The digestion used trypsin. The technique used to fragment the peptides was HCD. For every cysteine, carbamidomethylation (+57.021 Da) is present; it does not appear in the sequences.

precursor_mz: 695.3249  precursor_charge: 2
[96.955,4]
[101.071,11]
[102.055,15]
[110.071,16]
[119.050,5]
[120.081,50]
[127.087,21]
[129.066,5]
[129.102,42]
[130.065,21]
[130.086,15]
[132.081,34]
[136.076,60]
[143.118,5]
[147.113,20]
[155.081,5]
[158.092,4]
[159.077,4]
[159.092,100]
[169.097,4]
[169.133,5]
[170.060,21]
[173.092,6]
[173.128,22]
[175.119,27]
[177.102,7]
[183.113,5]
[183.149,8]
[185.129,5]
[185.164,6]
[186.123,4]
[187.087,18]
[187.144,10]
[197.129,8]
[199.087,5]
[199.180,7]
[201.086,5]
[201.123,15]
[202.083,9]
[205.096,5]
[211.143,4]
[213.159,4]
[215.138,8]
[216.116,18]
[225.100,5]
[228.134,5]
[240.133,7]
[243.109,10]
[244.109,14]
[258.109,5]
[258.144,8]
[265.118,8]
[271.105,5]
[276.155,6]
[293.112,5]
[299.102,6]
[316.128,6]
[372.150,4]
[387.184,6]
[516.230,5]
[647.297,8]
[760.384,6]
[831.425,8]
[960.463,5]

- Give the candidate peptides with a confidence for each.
  GWWEALNQEEK [high, 95%]

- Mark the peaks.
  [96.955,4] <unassigned>
[101.071,11] <immonium Q>
[102.055,15] <immonium E>
[110.071,16] <unassigned>
[119.050,5] <unassigned>
[120.081,50] <unassigned>
[127.087,21] <unassigned>
[129.066,5] <unassigned>
[129.102,42] <y1-H2O>
[130.065,21] <unassigned>
[130.086,15] <y1-NH3>
[132.081,34] <unassigned>
[136.076,60] <unassigned>
[143.118,5] <unassigned>
[147.113,20] <y1>
[155.081,5] <unassigned>
[158.092,4] <unassigned>
[159.077,4] <unassigned>
[159.092,100] <immonium W>
[169.097,4] <unassigned>
[169.133,5] <unassigned>
[170.060,21] <unassigned>
[173.092,6] <unassigned>
[173.128,22] <unassigned>
[175.119,27] <unassigned>
[177.102,7] <unassigned>
[183.113,5] <unassigned>
[183.149,8] <unassigned>
[185.129,5] <unassigned>
[185.164,6] <unassigned>
[186.123,4] <unassigned>
[187.087,18] <unassigned>
[187.144,10] <unassigned>
[197.129,8] <unassigned>
[199.087,5] <unassigned>
[199.180,7] <unassigned>
[201.086,5] <unassigned>
[201.123,15] <unassigned>
[202.083,9] <unassigned>
[205.096,5] <unassigned>
[211.143,4] <unassigned>
[213.159,4] <unassigned>
[215.138,8] <unassigned>
[216.116,18] <a2>
[225.100,5] <unassigned>
[228.134,5] <unassigned>
[240.133,7] <unassigned>
[243.109,10] <unassigned>
[244.109,14] <b2>
[258.109,5] <unassigned>
[258.144,8] <y2-H2O>
[265.118,8] <unassigned>
[271.105,5] <unassigned>
[276.155,6] <y2>
[293.112,5] <unassigned>
[299.102,6] <unassigned>
[316.128,6] <unassigned>
[372.150,4] <int(NQE)>
[387.184,6] <y3-H2O>
[516.230,5] <y4-NH3>
[647.297,8] <y5>
[760.384,6] <y6>
[831.425,8] <y7>
[960.463,5] <y8>